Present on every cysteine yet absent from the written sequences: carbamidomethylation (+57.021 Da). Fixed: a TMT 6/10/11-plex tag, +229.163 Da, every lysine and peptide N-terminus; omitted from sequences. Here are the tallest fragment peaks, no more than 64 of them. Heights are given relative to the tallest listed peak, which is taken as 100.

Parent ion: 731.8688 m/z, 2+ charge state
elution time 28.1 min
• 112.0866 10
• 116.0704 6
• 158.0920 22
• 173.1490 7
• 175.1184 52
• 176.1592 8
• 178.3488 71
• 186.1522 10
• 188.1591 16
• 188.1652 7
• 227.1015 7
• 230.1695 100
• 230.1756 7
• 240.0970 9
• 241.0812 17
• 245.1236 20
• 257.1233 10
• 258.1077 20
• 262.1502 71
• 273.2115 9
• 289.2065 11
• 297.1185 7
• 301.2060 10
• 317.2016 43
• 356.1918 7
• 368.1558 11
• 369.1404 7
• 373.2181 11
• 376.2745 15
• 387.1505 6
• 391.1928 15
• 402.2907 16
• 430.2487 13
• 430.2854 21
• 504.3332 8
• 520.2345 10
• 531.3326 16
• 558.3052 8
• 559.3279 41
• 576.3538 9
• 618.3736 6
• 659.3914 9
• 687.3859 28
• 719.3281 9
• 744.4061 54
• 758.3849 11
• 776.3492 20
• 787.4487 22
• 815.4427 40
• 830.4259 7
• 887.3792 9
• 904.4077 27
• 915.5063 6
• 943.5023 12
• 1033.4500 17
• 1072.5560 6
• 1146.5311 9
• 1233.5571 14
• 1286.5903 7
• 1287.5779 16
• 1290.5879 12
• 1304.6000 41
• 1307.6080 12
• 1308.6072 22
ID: SLEQGAQEESR
Posterior probability: 0.99
Mods: only the fixed ones
Elemental formula: C56[13C]4H100N17[15N]O24
Precursor mass error: -2.2 ppm
Share of listed intensity explained: 64%
Cleavages seen: 10 of 10
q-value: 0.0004
From protein: Plectin (PLEC, Q15149)
Residues: 1108-1118
Protein's organism: Homo sapiens
Interpreted peaks: 112.0866 Imm-R-NH3; 158.0920 y1-NH3; 175.1184 y1; 230.1695 tag ion; 240.0970 int(EQ-H2O); 245.1236 y2-NH3; 257.1233 int(QGA); 258.1077 int(EQ); 262.1502 y2; 289.2065 a1; 317.2016 b1; 369.1404 int(QEE-H2O); 387.1505 int(QEE); 391.1928 y3; 402.2907 a2; 430.2854 b2; 520.2345 y4; 531.3326 a3; 559.3279 b3; 659.3914 a4; 687.3859 b4; 719.3281 y6; 744.4061 b5; 776.3492 y7; 787.4487 a6; 815.4427 b6; 887.3792 y8-NH3; 904.4077 y8; 915.5063 a7; 943.5023 b7; 1033.4500 y9; 1146.5311 y10

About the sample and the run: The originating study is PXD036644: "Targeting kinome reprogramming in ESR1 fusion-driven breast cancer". Organisms in this study: Homo sapiens and Mus musculus. Experimental condition: material: patient-derived xenograft tumor; clinical group: ER-positive breast cancer; fraction: 05. Proteins were subjected to digestion with trypsin. Spectra from LTQ Orbitrap, fragmentation method HCD.